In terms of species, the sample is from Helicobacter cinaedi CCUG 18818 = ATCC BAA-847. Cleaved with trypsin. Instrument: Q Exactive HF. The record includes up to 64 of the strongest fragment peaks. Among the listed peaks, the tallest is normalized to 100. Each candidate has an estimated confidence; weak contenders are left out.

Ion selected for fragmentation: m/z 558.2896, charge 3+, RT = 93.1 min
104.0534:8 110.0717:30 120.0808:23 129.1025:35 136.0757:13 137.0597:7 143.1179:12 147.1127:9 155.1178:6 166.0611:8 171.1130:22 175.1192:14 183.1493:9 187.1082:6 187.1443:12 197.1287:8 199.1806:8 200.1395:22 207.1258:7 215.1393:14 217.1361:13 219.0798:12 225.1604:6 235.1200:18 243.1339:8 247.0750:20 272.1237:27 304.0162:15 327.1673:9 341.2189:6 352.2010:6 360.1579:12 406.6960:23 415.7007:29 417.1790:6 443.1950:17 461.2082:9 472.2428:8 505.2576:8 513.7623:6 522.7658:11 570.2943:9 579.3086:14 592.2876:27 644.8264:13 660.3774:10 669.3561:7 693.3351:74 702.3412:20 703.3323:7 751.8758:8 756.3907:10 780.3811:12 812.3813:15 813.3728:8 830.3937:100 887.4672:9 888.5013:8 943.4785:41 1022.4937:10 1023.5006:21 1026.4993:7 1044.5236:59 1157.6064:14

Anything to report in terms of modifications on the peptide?
Yes, carbamidomethylation on C12.

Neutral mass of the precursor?
Result 1671.847 Da; calc: (m/z − 1.00728) × 3.

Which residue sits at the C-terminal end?
R (arginine).

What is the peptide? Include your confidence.
LGVDMLTIHTSC[Carbamidomethyl]GLR
Probability correct: 0.99

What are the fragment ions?
104.0534 immonium M | 110.0717 immonium H | 143.1179 a2 | 171.1130 b2 | 175.1192 y1 | 187.1443 internal-LT-CO | 197.1287 internal-LT-H2O | 215.1393 internal-LT | 219.0798 internal-DM-CO | 247.0750 internal-DM | 272.1237 internal-GVD | 352.2010 internal-TIH | 360.1579 internal-DML | 406.6960 y7-H2O++ | 415.7007 y7++ | 461.2082 internal-DMLT | 472.2428 y8++ | 505.2576 y4 | 513.7623 y9-H2O++ | 522.7658 y9++ | 579.3086 y10++ | 592.2876 y5 | 644.8264 y11++ | 693.3351 y6 | 702.3412 y12++ | 751.8758 y13++ | 780.3811 y14++ | 812.3813 y7-H2O | 813.3728 y7-NH3 | 830.3937 y7 | 943.4785 y8 | 1044.5236 y9 | 1157.6064 y10

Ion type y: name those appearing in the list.
y1, y4, y5, y6, y7, y8, y9, y10, y11, y12, y13 and y14.

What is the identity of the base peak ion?
The peak at m/z 830.3937 is y7: the last 7 residues (HTSCGLR), charge 1+.

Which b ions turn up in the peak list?
b2.

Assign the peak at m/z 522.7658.
The ion y9++ accounts for m/z 522.7658: the last 9 residues (TIHTSCGLR), charge 2+.